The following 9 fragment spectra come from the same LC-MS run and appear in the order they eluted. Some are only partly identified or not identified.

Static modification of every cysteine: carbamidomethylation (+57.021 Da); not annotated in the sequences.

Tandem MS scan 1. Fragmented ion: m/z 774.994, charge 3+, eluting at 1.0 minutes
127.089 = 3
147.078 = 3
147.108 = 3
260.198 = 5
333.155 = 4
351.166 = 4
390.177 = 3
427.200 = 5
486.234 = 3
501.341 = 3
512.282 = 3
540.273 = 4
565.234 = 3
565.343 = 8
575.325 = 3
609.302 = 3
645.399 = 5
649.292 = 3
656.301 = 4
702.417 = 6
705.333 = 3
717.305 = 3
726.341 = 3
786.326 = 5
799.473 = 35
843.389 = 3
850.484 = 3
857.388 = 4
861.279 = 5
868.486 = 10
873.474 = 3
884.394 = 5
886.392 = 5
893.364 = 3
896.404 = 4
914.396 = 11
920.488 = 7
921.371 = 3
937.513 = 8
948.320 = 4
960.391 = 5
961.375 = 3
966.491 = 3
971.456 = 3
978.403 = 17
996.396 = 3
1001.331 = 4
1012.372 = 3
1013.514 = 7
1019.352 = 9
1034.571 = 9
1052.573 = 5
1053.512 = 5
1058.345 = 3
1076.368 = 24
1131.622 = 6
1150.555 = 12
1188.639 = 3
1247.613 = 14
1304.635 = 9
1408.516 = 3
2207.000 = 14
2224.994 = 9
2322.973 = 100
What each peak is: [(260.198, "y2 +LK"), (501.341, "y5 +GAL"), (645.399, "y7 +GS"), (702.417, "y8 +G"), (799.473, "y9 +P"), (1053.512, "y11 +SS[Phospho]"), (1150.555, "y12 +P"), (1247.613, "y13 +P"), (1304.635, "y14 +G"), (861.279, "b7"), (948.320, "b8 +S"), (1019.352, "b9 +A"), (1076.368, "b10 +G"), (868.486, "y10-H3PO4"), (1052.573, "y12-H3PO4"), (575.325, "y13-H3PO4(2+)"), (921.371, "b9-H3PO4"), (1001.331, "b9-H2O"), (978.403, "b10-H3PO4"), (1012.372, "b10-CH4SO"), (1058.345, "b10-H2O"), (2322.973, "precursor")]
Top hit: SS[Phospho]SSM[Oxidation]RESAGPPSS[Phospho]PGGSGALLK (prob. 0.30); or SSS[Phospho]SM[Oxidation]RESAGPPSS[Phospho]PGGSGALLK (prob. 0.20); or SSSS[Phospho]M[Oxidation]RESAGPPSS[Phospho]PGGSGALLK (prob. 0.20); or S[Phospho]SSSM[Oxidation]RESAGPPSS[Phospho]PGGSGALLK (prob. 0.20)
Too few site-determining ions to place the modification firmly.

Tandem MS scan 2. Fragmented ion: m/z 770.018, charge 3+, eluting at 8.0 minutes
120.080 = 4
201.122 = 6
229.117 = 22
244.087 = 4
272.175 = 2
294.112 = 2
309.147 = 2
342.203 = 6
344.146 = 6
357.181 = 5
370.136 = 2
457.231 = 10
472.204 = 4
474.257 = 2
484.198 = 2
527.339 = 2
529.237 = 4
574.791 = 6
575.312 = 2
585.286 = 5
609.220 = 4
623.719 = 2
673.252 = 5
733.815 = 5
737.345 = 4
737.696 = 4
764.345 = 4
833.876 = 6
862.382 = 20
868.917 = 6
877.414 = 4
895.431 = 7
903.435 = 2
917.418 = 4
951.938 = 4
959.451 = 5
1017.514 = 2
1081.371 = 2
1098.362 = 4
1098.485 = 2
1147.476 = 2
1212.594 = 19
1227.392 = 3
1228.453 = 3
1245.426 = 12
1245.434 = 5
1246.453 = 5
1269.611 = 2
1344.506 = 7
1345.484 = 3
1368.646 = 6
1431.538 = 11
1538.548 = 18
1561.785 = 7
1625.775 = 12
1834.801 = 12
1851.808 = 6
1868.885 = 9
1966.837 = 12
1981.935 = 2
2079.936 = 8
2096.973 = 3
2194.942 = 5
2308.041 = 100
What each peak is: [(272.175, "y2 +PR"), (959.451, "y9"), (1212.594, "y11 +PR"), (733.815, "y13(2+) +SS[Phospho]"), (833.876, "y15(2+) +SL"), (862.382, "y16(2+) +G"), (1851.808, "y17 +Q"), (1966.837, "y18 +D"), (2079.936, "y19 +I"), (2194.942, "y20 +D"), (229.117, "b2 +ID"), (342.203, "b3 +I"), (457.231, "b4 +D"), (585.286, "b5 +Q"), (1368.646, "y13-H3PO4"), (1625.775, "y16-H3PO4"), (1834.801, "y17-NH3"), (877.414, "y17-H3PO4(2+)"), (917.418, "y17-H2O(2+)"), (1868.885, "y18-H3PO4"), (1981.935, "y19-H3PO4"), (2096.973, "y20-H3PO4"), (201.122, "a2"), (737.345, "precursor-H3PO4(3+)"), (764.345, "precursor-NH3(3+)"), (2308.041, "precursor"), (344.146, "int. DID"), (472.204, "int. DIDQ")]
Top hit: IDIDQGSLSS[Phospho]PRGPSQNM[Oxidation]GPR (prob. 0.85); or IDIDQGSLS[Phospho]SPRGPSQNM[Oxidation]GPR (prob. 0.10)
Too few site-determining ions to place the modification firmly.
Matched intensity: 66%; Cleavages seen: 10 of 20

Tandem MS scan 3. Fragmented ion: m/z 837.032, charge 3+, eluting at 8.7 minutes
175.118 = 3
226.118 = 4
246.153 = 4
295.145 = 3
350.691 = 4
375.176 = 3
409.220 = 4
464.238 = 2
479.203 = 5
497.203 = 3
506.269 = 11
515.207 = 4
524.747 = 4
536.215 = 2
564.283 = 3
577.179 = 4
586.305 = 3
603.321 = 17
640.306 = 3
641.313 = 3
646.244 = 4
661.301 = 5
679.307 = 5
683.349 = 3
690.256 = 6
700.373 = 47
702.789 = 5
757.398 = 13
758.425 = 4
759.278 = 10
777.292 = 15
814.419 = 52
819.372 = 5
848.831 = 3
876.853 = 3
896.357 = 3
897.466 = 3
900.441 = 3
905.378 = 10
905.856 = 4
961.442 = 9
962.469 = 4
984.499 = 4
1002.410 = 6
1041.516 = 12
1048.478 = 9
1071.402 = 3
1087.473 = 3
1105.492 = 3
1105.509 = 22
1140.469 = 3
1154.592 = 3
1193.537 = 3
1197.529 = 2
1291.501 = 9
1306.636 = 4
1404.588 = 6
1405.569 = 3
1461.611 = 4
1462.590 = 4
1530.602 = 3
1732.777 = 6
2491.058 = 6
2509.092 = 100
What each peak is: [(175.118, "y1 +R"), (246.153, "y2 +A"), (409.220, "y3 +Y"), (506.269, "y4 +P"), (603.321, "y5 +P"), (700.373, "y6 +P"), (350.691, "y6(2+)"), (757.398, "y7 +G"), (814.419, "y8 +G"), (961.442, "y9 +M[Oxidation]"), (1048.478, "y10 +S"), (524.747, "y10(2+)"), (1105.509, "y11 +G"), (1732.777, "y17"), (577.179, "b5"), (690.256, "b6 +L"), (777.292, "b7 +S"), (1002.410, "b9 +PQ"), (1291.501, "b12 +SSD"), (646.244, "b12(2+)"), (1404.588, "b13 +L"), (702.789, "b13(2+)"), (1461.611, "b14 +G"), (876.853, "b17(2+) +SM[Oxidation]G"), (586.305, "y5-NH3"), (683.349, "y6-NH3"), (1154.592, "y12-CH4SO"), (479.203, "b5-H3PO4"), (679.307, "b7-H3PO4"), (759.278, "b7-H2O"), (536.215, "b10-H2O(2+)"), (1193.537, "b12-H3PO4"), (1530.602, "b15-H2O"), (896.357, "b18-H2O(2+)"), (226.118, "int. PQ"), (515.207, "int. PQSSD")]
Top hit: S[Phospho]QSGHLSPQSSDLGSM[Oxidation]GGPPPYAR (prob. 0.50); or SQS[Phospho]GHLSPQSSDLGSM[Oxidation]GGPPPYAR (prob. 0.45)
Too few site-determining ions to place the modification firmly.

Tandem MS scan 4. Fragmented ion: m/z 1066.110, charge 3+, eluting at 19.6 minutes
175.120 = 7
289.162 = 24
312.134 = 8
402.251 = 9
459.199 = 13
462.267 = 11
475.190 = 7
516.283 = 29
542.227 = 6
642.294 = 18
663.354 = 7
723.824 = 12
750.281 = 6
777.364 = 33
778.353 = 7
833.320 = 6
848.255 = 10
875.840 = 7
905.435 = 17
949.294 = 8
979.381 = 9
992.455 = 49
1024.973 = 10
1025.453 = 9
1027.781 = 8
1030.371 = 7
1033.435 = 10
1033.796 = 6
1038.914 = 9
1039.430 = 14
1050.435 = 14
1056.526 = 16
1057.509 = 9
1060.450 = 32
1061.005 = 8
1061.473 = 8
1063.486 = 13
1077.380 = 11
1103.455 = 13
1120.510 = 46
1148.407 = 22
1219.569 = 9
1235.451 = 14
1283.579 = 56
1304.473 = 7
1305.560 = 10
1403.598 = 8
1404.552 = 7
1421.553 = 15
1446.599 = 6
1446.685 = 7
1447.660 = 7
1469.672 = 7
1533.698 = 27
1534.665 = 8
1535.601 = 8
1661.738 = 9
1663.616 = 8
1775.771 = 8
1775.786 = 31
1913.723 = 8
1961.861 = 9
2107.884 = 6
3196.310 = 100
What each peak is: [(175.120, "y1 +R"), (289.162, "y2 +N"), (402.251, "y3 +I"), (516.283, "y5 +GG"), (777.364, "y7 +NM[Oxidation]"), (905.435, "y8 +Q"), (992.455, "y9 +S"), (1063.486, "y10 +A"), (1120.510, "y11 +G"), (1283.579, "y12 +Y"), (642.294, "y12(2+)"), (723.824, "y13(2+) +Y"), (1533.698, "y14 +S"), (1661.738, "y15 +Q"), (1775.771, "y16 +N"), (1961.861, "y18 +SV"), (1024.973, "y19(2+) +S"), (848.255, "b7"), (949.294, "b8 +T"), (1077.380, "b9 +Q"), (1148.407, "b10 +A"), (1235.451, "b11 +S"), (1421.553, "b13 +SV"), (1535.601, "b14 +N"), (1663.616, "b15 +Q"), (1913.723, "b17 +SY"), (1469.672, "y14-CH4SO"), (312.134, "b3-H3PO4"), (459.199, "b4-H3PO4"), (750.281, "b7-H3PO4"), (979.381, "b9-H3PO4"), (1050.435, "b10-H3PO4"), (1304.473, "b12-H2O"), (1033.435, "precursor-H3PO4(3+)"), (1060.450, "precursor-NH3(3+)"), (3196.310, "precursor"), (542.227, "int. QSYY")]
Top hit: NQS[Phospho]FSGM[Oxidation]TQASSVNQSYYGASQNM[Oxidation]GGINR (prob. 0.65); or NQSFS[Phospho]GM[Oxidation]TQASSVNQSYYGASQNM[Oxidation]GGINR (prob. 0.30)
Too few site-determining ions to place the modification firmly.

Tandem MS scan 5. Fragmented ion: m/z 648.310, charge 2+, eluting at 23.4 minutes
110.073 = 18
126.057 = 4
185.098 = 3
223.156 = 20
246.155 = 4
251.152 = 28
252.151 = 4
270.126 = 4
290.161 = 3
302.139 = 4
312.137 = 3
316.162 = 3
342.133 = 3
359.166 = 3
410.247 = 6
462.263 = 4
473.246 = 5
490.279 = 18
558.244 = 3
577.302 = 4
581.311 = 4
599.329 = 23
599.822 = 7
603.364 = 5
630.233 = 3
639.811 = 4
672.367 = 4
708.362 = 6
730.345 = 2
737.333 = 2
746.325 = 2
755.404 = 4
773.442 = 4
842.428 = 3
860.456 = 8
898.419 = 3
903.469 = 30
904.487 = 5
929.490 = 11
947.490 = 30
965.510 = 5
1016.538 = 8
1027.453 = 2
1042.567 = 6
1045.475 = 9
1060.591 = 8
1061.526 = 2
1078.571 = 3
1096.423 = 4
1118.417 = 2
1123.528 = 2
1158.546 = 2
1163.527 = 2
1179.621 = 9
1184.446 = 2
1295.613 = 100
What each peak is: [(246.155, "y2 +AR"), (490.279, "y4 +PF"), (603.364, "y5 +L"), (1045.475, "y9"), (1158.546, "y10 +L"), (251.152, "b2 +HL"), (473.246, "y4-NH3"), (773.442, "y7-H3PO4"), (860.456, "y8-H3PO4"), (947.490, "y9-H3PO4"), (1027.453, "y9-H2O"), (1060.591, "y10-H3PO4"), (708.362, "b7-H3PO4"), (223.156, "a2"), (599.329, "precursor-H3PO4(2+)"), (1295.613, "precursor"), (110.073, "Imm-H")]
Top hit: HLSSTS[Phospho]LPFAR (prob. 0.45); or HLSST[Phospho]SLPFAR (prob. 0.30); or HLSS[Phospho]TSLPFAR (prob. 0.20)
Too few site-determining ions to place the modification firmly.

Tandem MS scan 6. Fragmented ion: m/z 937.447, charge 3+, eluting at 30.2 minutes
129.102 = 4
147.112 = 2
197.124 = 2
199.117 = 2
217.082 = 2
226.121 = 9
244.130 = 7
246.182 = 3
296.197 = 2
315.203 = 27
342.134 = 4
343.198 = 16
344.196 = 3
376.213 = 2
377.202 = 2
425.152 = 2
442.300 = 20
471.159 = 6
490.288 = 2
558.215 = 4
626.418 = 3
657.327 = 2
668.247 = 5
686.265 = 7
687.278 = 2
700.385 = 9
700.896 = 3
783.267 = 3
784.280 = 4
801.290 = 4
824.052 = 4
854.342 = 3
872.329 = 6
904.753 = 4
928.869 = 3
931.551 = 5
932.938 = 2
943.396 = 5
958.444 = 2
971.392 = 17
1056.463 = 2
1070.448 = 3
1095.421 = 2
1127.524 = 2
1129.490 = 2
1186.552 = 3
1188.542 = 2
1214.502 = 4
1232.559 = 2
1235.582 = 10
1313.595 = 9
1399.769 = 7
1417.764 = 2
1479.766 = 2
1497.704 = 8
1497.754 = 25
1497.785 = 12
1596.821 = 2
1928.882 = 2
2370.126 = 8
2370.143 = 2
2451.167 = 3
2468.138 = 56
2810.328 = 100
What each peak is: [(147.112, "y1 +K"), (246.182, "y2 +V"), (442.300, "y4 +PV"), (626.418, "y6 +AI"), (657.327, "y12(2+)"), (1497.754, "y14 +PS"), (1596.821, "y15 +V"), (2468.138, "y23"), (244.130, "b3 +VSG"), (343.198, "b4 +V"), (1214.502, "b12"), (1313.595, "b13 +V"), (129.102, "y1-H2O"), (1399.769, "y14-H3PO4"), (700.385, "y14-H3PO4(2+)"), (2370.143, "y23-H3PO4"), (226.121, "b3-H2O"), (315.203, "a4"), (2810.328, "precursor"), (296.197, "int. PVV"), (686.265, "int. PEDESQ")]
Top hit: VSGVPEDESQDAVPSSQS[Phospho]PAHAIPVVK (prob. 0.70); or VSGVPEDESQDAVPSS[Phospho]QSPAHAIPVVK (prob. 0.15); or other (prob. 0.15)
Too few site-determining ions to place the modification firmly.

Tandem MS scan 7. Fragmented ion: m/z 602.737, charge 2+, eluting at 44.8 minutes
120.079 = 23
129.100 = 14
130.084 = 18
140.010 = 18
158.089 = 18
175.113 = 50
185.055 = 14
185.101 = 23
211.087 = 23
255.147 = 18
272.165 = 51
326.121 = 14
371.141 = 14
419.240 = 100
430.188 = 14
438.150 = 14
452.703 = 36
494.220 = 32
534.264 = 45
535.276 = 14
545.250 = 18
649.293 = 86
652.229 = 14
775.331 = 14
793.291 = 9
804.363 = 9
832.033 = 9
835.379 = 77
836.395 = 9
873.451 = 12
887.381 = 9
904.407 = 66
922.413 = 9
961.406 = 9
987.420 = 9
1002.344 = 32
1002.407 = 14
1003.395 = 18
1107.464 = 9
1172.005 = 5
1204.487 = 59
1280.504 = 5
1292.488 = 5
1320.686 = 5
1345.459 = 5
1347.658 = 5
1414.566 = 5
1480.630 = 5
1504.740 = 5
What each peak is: [(419.240, "y3 +FPR"), (534.264, "y4 +D"), (649.293, "y5 +D"), (835.379, "y6 +W"), (255.147, "y2-NH3"), (904.407, "y7-H3PO4"), (452.703, "y7-H3PO4(2+)"), (120.079, "Imm-F")]
Top hit: TTS[Phospho]WDDFPR (prob. 0.65); or T[Phospho]TSWDDFPR (prob. 0.25); or TT[Phospho]SWDDFPR (prob. 0.10)
Too few site-determining ions to place the modification firmly.

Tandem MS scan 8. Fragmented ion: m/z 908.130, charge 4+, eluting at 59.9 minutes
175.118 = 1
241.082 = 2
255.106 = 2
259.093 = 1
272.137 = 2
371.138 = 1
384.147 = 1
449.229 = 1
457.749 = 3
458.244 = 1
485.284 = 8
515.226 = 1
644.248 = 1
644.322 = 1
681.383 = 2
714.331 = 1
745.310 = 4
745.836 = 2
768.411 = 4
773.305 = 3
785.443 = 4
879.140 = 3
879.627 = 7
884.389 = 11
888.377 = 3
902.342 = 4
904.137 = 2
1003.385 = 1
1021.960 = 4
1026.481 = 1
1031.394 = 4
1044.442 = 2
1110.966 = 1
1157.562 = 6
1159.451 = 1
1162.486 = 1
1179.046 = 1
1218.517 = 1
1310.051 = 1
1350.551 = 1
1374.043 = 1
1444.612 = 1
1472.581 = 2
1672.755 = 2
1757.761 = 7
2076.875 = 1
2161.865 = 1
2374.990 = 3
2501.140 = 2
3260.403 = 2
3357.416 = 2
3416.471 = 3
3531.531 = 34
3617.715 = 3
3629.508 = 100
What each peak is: [(175.118, "y1 +R"), (485.284, "y4 +PVN"), (785.443, "y7 +SGR"), (457.749, "y8(2+) +E"), (1157.562, "y11 +GGE"), (1757.761, "y33(2+)"), (272.137, "b2 +DR"), (515.226, "b4 +EN"), (773.305, "b6 +EE"), (902.342, "b7 +E"), (1031.394, "b8 +E"), (1159.451, "b9 +Q"), (745.310, "b12(2+) +SSR"), (2161.865, "b20"), (681.383, "y6-NH3"), (768.411, "y7-NH3"), (449.229, "y8-NH3(2+)"), (1026.481, "y9-NH3"), (714.331, "y15-H3PO4(2+)"), (1672.755, "y18-H3PO4"), (1021.960, "y22-H3PO4(2+)"), (2501.140, "y26-H3PO4"), (1444.612, "y29-H3PO4(2+)"), (3260.403, "y32-H3PO4"), (3416.471, "y33-H3PO4"), (255.106, "b2-NH3"), (384.147, "b3-NH3"), (1472.581, "b12-NH3"), (1044.442, "b19-NH3(2+)"), (2374.990, "b23-H3PO4"), (1374.043, "b27-H3PO4(2+)"), (3357.416, "b33-H3PO4"), (3629.508, "precursor")]
Top hit: DRENEEEEQSSRPGSESSAGSGS[Phospho]GGEESGRPVNR (prob. 0.45); or DRENEEEEQSSRPGSESSAGS[Phospho]GSGGEESGRPVNR (prob. 0.40); or DRENEEEEQSSRPGSESS[Phospho]AGSGSGGEESGRPVNR (prob. 0.05)
Too few site-determining ions to place the modification firmly.

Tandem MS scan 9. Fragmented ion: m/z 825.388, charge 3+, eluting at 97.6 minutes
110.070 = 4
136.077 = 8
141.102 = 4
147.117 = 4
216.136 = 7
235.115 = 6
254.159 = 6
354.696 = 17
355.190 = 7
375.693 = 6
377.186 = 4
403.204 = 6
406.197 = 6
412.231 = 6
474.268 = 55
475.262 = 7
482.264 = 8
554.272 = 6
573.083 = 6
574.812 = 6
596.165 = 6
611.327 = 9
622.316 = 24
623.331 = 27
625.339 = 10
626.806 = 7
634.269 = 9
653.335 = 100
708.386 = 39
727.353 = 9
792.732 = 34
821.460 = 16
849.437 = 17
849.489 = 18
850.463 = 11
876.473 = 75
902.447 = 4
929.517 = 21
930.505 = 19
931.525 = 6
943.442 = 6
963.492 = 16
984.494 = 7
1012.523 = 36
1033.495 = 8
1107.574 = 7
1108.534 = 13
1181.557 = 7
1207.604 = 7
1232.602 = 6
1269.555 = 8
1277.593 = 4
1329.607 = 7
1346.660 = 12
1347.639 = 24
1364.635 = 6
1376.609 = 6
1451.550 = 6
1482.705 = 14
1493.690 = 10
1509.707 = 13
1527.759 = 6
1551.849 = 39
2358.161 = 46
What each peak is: [(474.268, "y4"), (611.327, "y5 +H"), (708.386, "y6 +P"), (354.696, "y6(2+)"), (876.473, "y8 +PA"), (963.492, "y9 +S"), (1107.574, "y11 +GS"), (554.272, "y11(2+)"), (254.159, "b2 +RP"), (653.335, "b6"), (375.693, "b7(2+) +P"), (1012.523, "b9 +VY"), (1033.495, "y10-NH3"), (1364.635, "y14-H3PO4"), (625.339, "a6"), (792.732, "precursor-H3PO4(3+)"), (110.070, "Imm-H"), (136.077, "Imm-Y")]
Top hit: RPSPTNPVYSS[Phospho]TGSSPAPHPTTR (prob. 0.45); or RPSPTNPVYSST[Phospho]GSSPAPHPTTR (prob. 0.20); or RPSPTNPVYS[Phospho]STGSSPAPHPTTR (prob. 0.20); or other (prob. 0.15)
Too few site-determining ions to place the modification firmly.

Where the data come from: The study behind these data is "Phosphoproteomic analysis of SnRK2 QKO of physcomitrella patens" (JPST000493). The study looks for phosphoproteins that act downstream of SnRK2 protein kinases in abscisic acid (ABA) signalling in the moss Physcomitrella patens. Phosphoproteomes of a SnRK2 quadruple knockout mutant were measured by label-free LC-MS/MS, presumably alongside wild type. Experimental condition: organism: Physcomitrella patens. Protease used: trypsin. Instrument used: TripleTOF 5600.